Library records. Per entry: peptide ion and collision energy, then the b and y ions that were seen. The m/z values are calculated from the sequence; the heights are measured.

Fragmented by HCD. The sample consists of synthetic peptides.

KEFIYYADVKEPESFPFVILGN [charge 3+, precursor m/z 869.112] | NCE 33
133.061	100 "y1"
190.082	84 "y2"
258.145	17 "b2"
303.166	61 "y3"
405.213	11 "b3"
416.250	16 "y4"
515.319	2 "y5"
518.297	25 "b4"
681.361	25 "b5"
693.851	5 "b11^2+"
759.440	5 "y7"
806.898	4 "b13^2+"
844.424	18 "b6"
850.414	14 "b14^2+"
915.461	26 "b7"
923.949	49 "b15^2+"
972.475	6 "b16^2+"
1030.488	15 "b8"
1046.009	32 "b17^2+"
1095.543	17 "b18^2+"
1129.556	17 "b9"
1152.085	4 "b19^2+"
1174.596	2 "y20^2+"
1257.651	2 "b10"
1386.694	3 "b11"

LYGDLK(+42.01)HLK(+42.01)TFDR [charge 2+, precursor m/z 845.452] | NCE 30
175.119	35 "y1"
277.155	14 "b2"
290.146	7 "y2"
334.176	2 "b3"
437.214	9 "y3"
449.203	19 "b4"
479.759	14 "y7^2+"
538.262	31 "y4"
562.287	6 "b5"
564.812	14 "y8^2+"
621.354	26 "y9^2+"
678.867	14 "y10^2+"
707.378	60 "y11^2+"
708.367	55 "y5"
732.393	9 "b6"
788.910	35 "y12^2+"
821.452	50 "y6"
869.452	22 "b7"
958.510	100 "y7"
982.536	14 "b8"
1128.616	39 "y8"
1152.641	12 "b9"
1241.700	10 "y9"
1253.689	2 "b10"
1356.727	2 "y10"
1413.749	19 "y11"
1515.784	6 "b12"

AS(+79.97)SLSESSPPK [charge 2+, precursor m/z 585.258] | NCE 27
147.113	6 "y1"
239.043	7 "b2"
244.166	11 "y2"
326.075	2 "b3"
341.218	42 "y3"
366.182	2 "y7^2+"
422.724	5 "y8^2+"
428.250	9 "y4"
439.159	2 "b4"
466.240	1 "y9^2+"
515.282	21 "y5"
644.325	25 "y6"
731.357	100 "y7"
844.441	21 "y8"
931.473	14 "y9"

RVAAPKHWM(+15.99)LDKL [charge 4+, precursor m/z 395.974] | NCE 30
132.102	13 "y1"
254.157	2 "b7^3+"
256.177	26 "b2"
260.197	14 "y2"
316.184	5 "b8^3+"
327.214	100 "b3"
365.196	2 "b9^3+"
375.224	9 "y3"
380.732	21 "b7^2+"
395.215	12 "y9^3+"
398.251	40 "b4"
411.215	2 "y6^2+"
441.233	7 "b11^3+"
473.772	13 "b8^2+"
479.744	3 "y7^2+"
483.931	4 "b12^3+"
488.308	8 "y4"
543.792	5 "y8^2+"
547.290	6 "b9^2+"
592.318	14 "y9^2+"
603.832	2 "b10^2+"
623.399	21 "b6"
627.837	2 "y10^2+"
635.343	5 "y5"
661.345	9 "b11^2+"
760.458	2 "b7"
821.423	4 "y6"
958.482	5 "y7"

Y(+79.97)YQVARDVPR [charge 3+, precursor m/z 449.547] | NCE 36
175.119	34 "y1"
272.172	25 "y2"
321.688	4 "y5^2+"
357.206	39 "y6^2+"
371.240	43 "y3"
406.741	64 "y7^2+"
407.100	6 "b2"
470.770	100 "y8^2+"
486.267	16 "y4"
535.159	2 "b3"
552.301	56 "y9^2+"

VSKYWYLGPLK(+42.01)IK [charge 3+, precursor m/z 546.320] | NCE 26
147.113	6 "y1"
187.108	2 "b2"
260.197	5 "y2"
320.723	41 "y5^2+"
349.234	30 "y6^2+"
405.776	6 "y7^2+"
414.208	5 "b6^2+"
430.302	8 "y3"
470.750	5 "b7^2+"
478.266	2 "b4"
487.308	2 "y8^2+"
543.386	10 "y4"
640.439	42 "y5"
664.345	8 "b5"
697.461	100 "y6"
725.926	8 "y11^2+"
769.443	22 "y12^2+"
810.545	23 "y7"
827.409	34 "b6"
940.493	8 "b7"
973.608	2 "y8"
997.514	6 "b8"
1159.687	2 "y9"

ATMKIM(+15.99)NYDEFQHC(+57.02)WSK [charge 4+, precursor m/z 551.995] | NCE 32
147.113	51 "y1"
173.092	79 "b2"
234.145	56 "y2"
359.160	25 "y5^2+"
420.224	42 "y3"
423.190	3 "y6^2+"
496.724	42 "y7^2+"
545.312	4 "b5"
580.255	83 "y4"
591.917	3 "y13^3+"
618.759	76 "y9^2+"
634.615	41 "y14^3+"
678.295	77 "y15^3+"
692.347	16 "b6"
700.290	61 "y10^2+"
711.978	27 "y16^3+"
717.314	100 "y5"
757.312	41 "y11^2+"
806.390	13 "b7"
830.830	25 "y12^2+"
845.372	32 "y6"
887.372	32 "y13^2+"
951.419	16 "y14^2+"
992.441	32 "y7"
1121.483	14 "y8"
1236.510	16 "y9"
1399.574	5 "y10"

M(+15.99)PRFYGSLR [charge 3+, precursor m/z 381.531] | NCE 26
175.119	9 "y1"
188.121	4 "y3^2+"
201.102	1 "b3^2+"
216.632	3 "y4^2+"
274.636	3 "b4^2+"
288.203	11 "y2"
298.164	2 "y5^2+"
356.168	1 "b5^2+"
375.235	24 "y3"
384.679	2 "b6^2+"
401.197	5 "b3"
432.257	98 "y4"
449.748	9 "y7^2+"
498.275	100 "y8^2+"
548.265	18 "b4"
595.320	12 "y5"
711.328	2 "b5"
742.388	5 "y6"

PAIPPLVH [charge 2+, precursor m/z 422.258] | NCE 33
156.077	49 "y1"
169.097	100 "b2"
255.145	13 "y2"
281.671	6 "y5^2+"
282.181	9 "b3"
368.229	2 "y3"
379.234	2 "b4"
465.282	20 "y4"
476.287	2 "b5"
562.335	88 "y5"
589.371	2 "b6"
675.419	4 "y6"
746.456	2 "y7"

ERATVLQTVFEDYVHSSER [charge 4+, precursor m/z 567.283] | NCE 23
175.119	2 "y1"
308.146	2 "y5^2+"
335.698	5 "b6^2+"
399.727	8 "b7^2+"
423.523	3 "y10^3+"
439.212	3 "y7^2+"
450.251	10 "b8^2+"
456.546	4 "y11^3+"
458.236	2 "b4"
478.226	3 "y4"
490.228	2 "y12^3+"
496.725	5 "y8^2+"
499.785	1 "b9^2+"
532.914	3 "y13^3+"
557.304	26 "b5"
561.247	11 "y9^2+"
615.284	6 "y5"
634.781	100 "y10^2+"
670.388	19 "b6"
684.315	23 "y11^2+"
714.353	2 "y6"
734.839	40 "y12^2+"
798.447	8 "b7"
798.868	8 "y13^2+"
877.416	1 "y7"
899.495	7 "b8"
992.443	2 "y8"
998.563	2 "b9"

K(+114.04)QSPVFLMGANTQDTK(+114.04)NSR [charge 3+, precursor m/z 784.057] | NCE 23
175.119	12 "y1"
262.151	11 "y2"
371.204	39 "b2"
376.194	20 "y3"
401.216	8 "b6^2+"
457.758	34 "b7^2+"
458.236	27 "b3"
481.736	13 "y7^2+"
532.260	12 "y8^2+"
551.789	21 "b9^2+"
587.308	14 "b10^2+"
589.281	25 "y9^2+"
618.332	9 "y4"
624.800	14 "y10^2+"
644.329	19 "b11^2+"
653.311	34 "y11^2+"
654.357	18 "b5"
694.853	27 "b12^2+"
718.831	39 "y12^2+"
719.379	25 "y5"
775.373	84 "y13^2+"
801.425	35 "b6"
816.396	12 "b14^2+"
834.406	47 "y6"
848.907	14 "y14^2+"
914.509	42 "b7"
946.968	38 "y16^2+"
962.465	40 "y7"
990.484	100 "y17^2+"
1045.550	36 "b8"
1063.513	35 "y8"
1102.571	17 "b9"
1173.609	22 "b10"
1177.556	38 "y9"
1248.593	11 "y10"
1305.614	34 "y11"

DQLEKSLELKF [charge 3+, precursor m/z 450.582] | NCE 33
166.086	53 "y1"
204.136	1 "y3^2+"
244.093	100 "b2"
294.181	67 "y2"
325.200	4 "y5^2+"
357.177	7 "b3"
407.265	34 "y3"
432.763	23 "y7^2+"
486.219	3 "b4"
497.284	16 "y8^2+"
536.308	30 "y4"
553.826	29 "y9^2+"
649.392	7 "y5"
701.346	7 "b6"
736.424	15 "y6"
864.519	11 "y7"
993.562	3 "y8"

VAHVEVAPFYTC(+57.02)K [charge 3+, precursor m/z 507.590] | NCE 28
147.113	2 "y1"
268.645	2 "b5^2+"
286.131	2 "y4^2+"
307.143	10 "y2"
308.172	10 "b3"
318.179	2 "b6^2+"
353.698	2 "b7^2+"
402.224	6 "b8^2+"
407.240	8 "b4"
408.191	100 "y3"
443.710	3 "y7^2+"
536.283	32 "b5"
571.254	39 "y4"
635.351	42 "b6"
706.388	46 "b7"
718.323	32 "y5"
815.376	53 "y6"
886.413	2 "y7"
950.509	2 "b9"

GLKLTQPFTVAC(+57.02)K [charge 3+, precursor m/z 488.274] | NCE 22
147.113	3 "y1"
171.113	13 "b2"
239.128	2 "y4^2+"
289.652	6 "y5^2+"
299.208	1 "b3"
307.143	5 "y2"
321.203	15 "b6^2+"
369.729	24 "b7^2+"
378.181	17 "y3"
411.713	100 "y7^2+"
412.292	3 "b4"
443.263	6 "b8^2+"
477.249	32 "y4"
493.787	10 "b9^2+"
513.340	11 "b5"
578.297	95 "y5"
641.398	72 "b6"
646.855	10 "y11^2+"
725.365	14 "y6"
822.418	44 "y7"
885.519	3 "b8"